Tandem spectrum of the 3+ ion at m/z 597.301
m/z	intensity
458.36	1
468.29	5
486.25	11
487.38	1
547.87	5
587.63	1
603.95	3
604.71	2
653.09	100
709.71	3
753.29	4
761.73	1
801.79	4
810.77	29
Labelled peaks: none
Match: no confident match
Observed mass: 1788.881 Da

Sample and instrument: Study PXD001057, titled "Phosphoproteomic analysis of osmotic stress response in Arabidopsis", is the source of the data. The sample comes from Arabidopsis thaliana. Sample details: strain: Columbia-0; genotype: wild type; time: 10 d growth, 5 min treatment; medium: modified Murashige and Skoog liquid medium with 1% sucrose; extract: soluble fraction, phosphopeptides enriched by TiO2; fraction: SCX fraction 8. Note that the instrument was LTQ Orbitrap. Fragment tolerance: 0.5 m/z.